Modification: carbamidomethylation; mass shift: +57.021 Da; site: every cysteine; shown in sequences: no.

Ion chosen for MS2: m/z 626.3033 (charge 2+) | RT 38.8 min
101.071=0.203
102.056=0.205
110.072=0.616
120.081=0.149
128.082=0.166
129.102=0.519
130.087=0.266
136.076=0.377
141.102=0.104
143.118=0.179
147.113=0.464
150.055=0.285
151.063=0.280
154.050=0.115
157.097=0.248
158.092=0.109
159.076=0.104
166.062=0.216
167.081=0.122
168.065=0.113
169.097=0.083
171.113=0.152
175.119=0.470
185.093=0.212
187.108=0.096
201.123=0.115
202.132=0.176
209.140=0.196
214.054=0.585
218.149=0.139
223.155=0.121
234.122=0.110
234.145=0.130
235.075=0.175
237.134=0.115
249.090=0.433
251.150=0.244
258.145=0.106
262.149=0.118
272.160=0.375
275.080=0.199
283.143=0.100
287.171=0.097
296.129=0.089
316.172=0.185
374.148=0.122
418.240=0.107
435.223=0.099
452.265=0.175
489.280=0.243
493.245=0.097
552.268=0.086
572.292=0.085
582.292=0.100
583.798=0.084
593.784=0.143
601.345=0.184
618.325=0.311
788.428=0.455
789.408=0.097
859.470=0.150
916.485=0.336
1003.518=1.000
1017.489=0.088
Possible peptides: {"TM[Oxidation]SGAGIEAGVSR": "very strong"}
Elemental formula: C49H86N16O20S
Cleavages seen: 9 of 12
Protein match: Transmembrane protein (C09B9.2, Q17852)
Residues: 243-255
Taxon: Caenorhabditis elegans
Precursor neutral mass: 1250.592 Da
Order not fixed by the main ion series: T1-M2, G6-I7, G10-V11
Fragment assignments:
y1: 175.119
y2: 262.149
y4: 418.240
y5: 489.280
y6: 618.325
y8: 788.428
y9: 859.470
y10: 916.485
y11: 1003.518
b2: 249.090
y1-NH3: 158.092
b2-CH4SO: 185.093
immonium E: 102.056

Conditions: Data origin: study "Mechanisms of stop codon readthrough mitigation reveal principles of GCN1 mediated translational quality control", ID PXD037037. Species listed for the study: Caenorhabditis elegans and Homo sapiens. The enzyme used for digestion was trypsin. Instrument used: Q Exactive HF. Fragmentation used: HCD.